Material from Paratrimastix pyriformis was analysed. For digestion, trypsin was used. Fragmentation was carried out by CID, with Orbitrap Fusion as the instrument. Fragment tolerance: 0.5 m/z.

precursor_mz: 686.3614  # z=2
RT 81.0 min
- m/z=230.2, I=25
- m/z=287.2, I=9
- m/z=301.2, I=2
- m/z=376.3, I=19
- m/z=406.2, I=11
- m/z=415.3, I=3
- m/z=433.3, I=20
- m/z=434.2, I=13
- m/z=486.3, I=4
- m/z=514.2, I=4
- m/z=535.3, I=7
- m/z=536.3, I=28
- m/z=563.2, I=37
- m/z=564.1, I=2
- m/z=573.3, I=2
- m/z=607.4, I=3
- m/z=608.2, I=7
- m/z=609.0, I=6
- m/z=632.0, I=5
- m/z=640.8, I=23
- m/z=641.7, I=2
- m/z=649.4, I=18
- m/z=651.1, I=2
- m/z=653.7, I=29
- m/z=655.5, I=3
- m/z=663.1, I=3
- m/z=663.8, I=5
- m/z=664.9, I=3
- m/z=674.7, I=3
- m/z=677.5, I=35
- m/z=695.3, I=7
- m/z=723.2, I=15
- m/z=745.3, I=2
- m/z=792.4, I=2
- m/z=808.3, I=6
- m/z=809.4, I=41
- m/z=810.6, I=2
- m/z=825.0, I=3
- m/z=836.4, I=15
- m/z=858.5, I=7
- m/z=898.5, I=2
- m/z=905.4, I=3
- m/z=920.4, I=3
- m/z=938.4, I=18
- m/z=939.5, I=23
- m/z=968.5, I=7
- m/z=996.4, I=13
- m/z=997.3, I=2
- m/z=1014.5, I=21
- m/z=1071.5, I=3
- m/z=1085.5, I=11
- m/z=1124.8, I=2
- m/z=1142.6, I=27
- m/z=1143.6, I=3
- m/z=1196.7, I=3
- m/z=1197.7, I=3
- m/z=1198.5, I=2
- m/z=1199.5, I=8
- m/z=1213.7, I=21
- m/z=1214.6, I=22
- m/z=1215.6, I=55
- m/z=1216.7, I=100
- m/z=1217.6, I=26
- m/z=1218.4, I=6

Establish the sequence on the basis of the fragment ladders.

Precursor: m/z 686.3614; charge: 2+; neutral mass: 1370.708 Da.

y ions in order from the C-terminus, measured from water plus a proton (19.018):
y1 376.3: +357.3 = K(+229.16)
y2 536.3: +160.0 = C(+57.02)
y3 649.4: +113.1 = L/I
y4 809.4: +160.0 = C(+57.02)
y5 938.4: +129.0 = E
y6 1085.5: +147.1 = F
Last y ion to MH+: 286.2 = G with the terminal +229.16

b ladder from the N-terminus, baseline proton = 1.007:
b1 287.2: +286.2 = G with the terminal +229.16
b2 434.2: +147.0 = F
b3 563.2: +129.0 = E
b4 723.2: +160.0 = C(+57.02)
b5 836.4: +113.2 = L/I
b6 996.4: +160.0 = C(+57.02)
How far from the last b ion to MH+ minus water? 357.3 = K(+229.16)

Record: peptide (+229.16)-GFEC(+57.02)LC(+57.02)K(+229.16), matched; mass 1370.709 Da, calculated. Note that the steps do not separate L from I.

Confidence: 0.99
Annotation: 809.4 y4, 563.2 b3, 677.5 prec-H2O^2+, 536.3 y2, 376.3 y1, 649.4 y3, 938.4 y5, 836.4 b5, 723.2 b4, 996.4 b6, 434.2 b2, 1085.5 y6, 406.2 a2, 287.2 b1, 695.3 a4, 968.5 a6, 535.3 a3, 920.4 y5-H2O, 997.3 b6 13C, 564.1 b3 13C, 792.4 y4-NH3